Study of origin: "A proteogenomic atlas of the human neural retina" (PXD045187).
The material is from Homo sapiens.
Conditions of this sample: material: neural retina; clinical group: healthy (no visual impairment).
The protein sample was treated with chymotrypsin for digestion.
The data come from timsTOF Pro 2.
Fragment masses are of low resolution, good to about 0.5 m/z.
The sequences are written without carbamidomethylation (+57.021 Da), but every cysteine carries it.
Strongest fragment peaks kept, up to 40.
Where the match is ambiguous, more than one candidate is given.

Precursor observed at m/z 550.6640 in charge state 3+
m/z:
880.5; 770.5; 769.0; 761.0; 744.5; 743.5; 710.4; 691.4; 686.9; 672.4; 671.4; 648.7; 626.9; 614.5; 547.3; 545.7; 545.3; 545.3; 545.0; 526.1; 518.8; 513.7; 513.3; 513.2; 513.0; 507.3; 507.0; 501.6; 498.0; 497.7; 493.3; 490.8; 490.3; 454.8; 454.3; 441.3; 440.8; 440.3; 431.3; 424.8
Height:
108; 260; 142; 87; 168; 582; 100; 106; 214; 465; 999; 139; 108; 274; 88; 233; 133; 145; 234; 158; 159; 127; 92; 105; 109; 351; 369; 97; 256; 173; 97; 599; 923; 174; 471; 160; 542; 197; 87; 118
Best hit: IRKASDVHEVRKVL
Match confidence: 99%
Modifications: none | Formula: C72H128N24O20 | Mass error: -2.1 ppm | Share of listed intensity explained: 56% | Species: Homo sapiens | Measured neutral mass: 1648.970 Da
Peak annotations:
y5 614.5
y6 743.5
y7 880.5
y7++ 440.8
y8++ 490.3
y11++ 626.9
y13++ 769.0
b6 671.4
b7 770.5
b8++ 454.3
b9++ 518.8
b12++ 710.4
precursor-H2O+++ 545.0
b6 M+1 672.4
y6 M+1 744.5